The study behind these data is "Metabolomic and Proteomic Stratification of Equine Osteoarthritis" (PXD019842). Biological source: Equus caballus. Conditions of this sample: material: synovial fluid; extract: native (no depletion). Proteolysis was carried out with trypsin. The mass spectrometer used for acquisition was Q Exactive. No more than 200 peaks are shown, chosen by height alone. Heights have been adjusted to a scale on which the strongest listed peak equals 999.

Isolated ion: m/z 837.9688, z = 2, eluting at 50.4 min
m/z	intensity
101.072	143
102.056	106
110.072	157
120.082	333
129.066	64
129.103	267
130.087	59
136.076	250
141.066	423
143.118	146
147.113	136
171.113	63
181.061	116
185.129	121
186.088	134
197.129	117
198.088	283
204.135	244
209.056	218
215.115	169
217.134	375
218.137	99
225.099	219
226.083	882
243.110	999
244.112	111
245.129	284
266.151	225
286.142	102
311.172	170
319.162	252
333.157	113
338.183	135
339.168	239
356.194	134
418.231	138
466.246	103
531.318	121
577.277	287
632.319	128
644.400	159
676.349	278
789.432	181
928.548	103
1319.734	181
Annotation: 147.113 y_1 | 204.135 y_2 | 319.162 y_3 | 418.231 y_4 | 531.318 y_5 | 644.400 y_6 | 928.548 y_9 | 1319.734 y_12 | 186.088 b_1 | 243.110 b_2 | 356.194 b_3 | 129.103 y_1-H2O | 130.087 y_1-NH3 | 225.099 b_2-H2O | 226.083 b_2-NH3 | 338.183 b_3-H2O | 339.168 b_3-NH3 | 215.115 a_2 | 143.118 int GI-CO | 171.113 int GI | 217.134 int PF-CO | 245.129 int PF | 333.157 int FGQ | 577.277 int PFFGQ | 676.349 int PFFGQV | 101.072 immonium Q | 120.082 immonium F | 218.137 int PF-CO 13C | 244.112 b_2 13C
Call: (cam)-QGIPFFGQVLLVDGK
Confidence: 0.60
Not ruled out: none of these (0.40)